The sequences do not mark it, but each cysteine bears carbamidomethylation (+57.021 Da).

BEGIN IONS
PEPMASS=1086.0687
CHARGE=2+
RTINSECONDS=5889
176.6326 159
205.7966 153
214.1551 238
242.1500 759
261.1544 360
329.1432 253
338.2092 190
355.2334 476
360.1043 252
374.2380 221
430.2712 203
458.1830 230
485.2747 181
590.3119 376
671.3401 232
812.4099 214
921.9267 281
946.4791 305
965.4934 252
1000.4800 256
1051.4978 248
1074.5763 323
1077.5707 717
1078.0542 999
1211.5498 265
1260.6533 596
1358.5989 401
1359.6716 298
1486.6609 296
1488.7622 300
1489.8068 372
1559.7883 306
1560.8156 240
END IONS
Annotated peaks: 261.1544: y2 | 374.2380: y3 | 590.3119: y5 | 946.4791: y8 | 1074.5763: y9 | 1260.6533: y10 | 1488.7622: y12 | 1559.7883: y13 | 965.4934: y16 2+ | 242.1500: b2 | 355.2334: b3 | 812.4099: b7 | 485.2747: y4-H2O | 338.2092: b3-NH3 | 214.1551: a2 | 329.1432: internal-QEA | 458.1830: internal-QEAE
Candidate: QLLQEAEVWKEQVSELNK
Estimated probability: 99%
Mods: none
Chemical formula: C96H155N25O32
Calculated monoisotopic mass: 2170.1270 Da
Share of listed intensity explained: 51%
Bond coverage: 11 of 17
Observed mass: 2170.123 Da
Residues the ladder does not order: Q1-L2, Q4-E5, E11-V13, S14-E15, N17-K18

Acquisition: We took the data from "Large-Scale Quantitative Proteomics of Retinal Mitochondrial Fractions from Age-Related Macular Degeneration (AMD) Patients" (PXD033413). The material is from Homo sapiens. Experimental condition: material: retinal pigment epithelium, organelle-enriched fraction; clinical group: early AMD (Minnesota Grading System stage 2). Cleavage enzyme: trypsin. Instrument | Orbitrap Fusion Lumos.